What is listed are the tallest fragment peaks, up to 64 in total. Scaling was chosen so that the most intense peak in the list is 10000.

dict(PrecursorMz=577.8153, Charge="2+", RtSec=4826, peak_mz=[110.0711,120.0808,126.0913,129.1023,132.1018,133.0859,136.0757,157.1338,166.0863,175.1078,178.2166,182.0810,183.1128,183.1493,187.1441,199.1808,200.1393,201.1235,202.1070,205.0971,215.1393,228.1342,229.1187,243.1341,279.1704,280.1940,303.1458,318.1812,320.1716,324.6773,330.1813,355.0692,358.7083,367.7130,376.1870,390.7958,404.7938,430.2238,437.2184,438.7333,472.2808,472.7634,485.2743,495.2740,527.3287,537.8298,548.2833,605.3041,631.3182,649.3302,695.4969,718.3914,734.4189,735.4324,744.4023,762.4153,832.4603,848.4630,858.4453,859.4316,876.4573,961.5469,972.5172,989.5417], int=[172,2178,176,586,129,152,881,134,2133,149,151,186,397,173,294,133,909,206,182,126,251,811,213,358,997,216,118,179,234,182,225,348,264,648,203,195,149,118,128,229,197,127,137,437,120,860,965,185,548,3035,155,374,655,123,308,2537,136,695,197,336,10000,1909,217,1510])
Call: YRIDTINLF
Estimated probability: 0.99
Mods: none
Chemical formula: C54H83N13O15
Monoisotopic mass: 1153.6132 Da
Precursor error: +2.5 ppm
Matched intensity: 80%
Cleavages seen: 6 of 8
From protein: Ceruloplasmin (CP, P00450)
Location: 309-317
Matched peaks: 876.4573 = b7; 649.3302 = b5; 762.4153 = b6; 120.0808 = imm. F; 166.0863 = y1; 961.5469 = a8; 989.5417 = b8; 279.1704 = y2; 548.2833 = b4; 200.1393 = internal-IN-CO; 136.0757 = imm. Y; 228.1342 = internal-IN; 848.4630 = a7; 734.4189 = a6; 631.3182 = b5-H2O; 495.2740 = b8^2; 859.4316 = b7-NH3; 744.4023 = b6-H2O; 187.1441 = internal-TI-CO; 215.1393 = internal-TI; 320.1716 = b2; 438.7333 = b7^2; 972.5172 = b8-NH3; 229.1187 = internal-ID; 201.1235 = internal-ID-CO; 376.1870 = y3-NH3; 858.4453 = b7-H2O; 303.1458 = b2-NH3; 430.2238 = b7-NH3^2

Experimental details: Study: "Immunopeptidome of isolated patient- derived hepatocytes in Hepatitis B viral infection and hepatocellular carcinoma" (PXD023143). The biological material was derived from Homo sapiens. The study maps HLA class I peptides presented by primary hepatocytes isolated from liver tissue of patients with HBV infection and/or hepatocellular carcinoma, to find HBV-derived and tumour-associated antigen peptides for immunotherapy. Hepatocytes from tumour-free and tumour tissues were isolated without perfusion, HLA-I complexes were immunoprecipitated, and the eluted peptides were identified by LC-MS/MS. Experimental condition: extract: HLA-I bound peptides (immunoprecipitation). The samples were not digested with a protease. The spectra come from Orbitrap Fusion Lumos, and fragmentation was by HCD.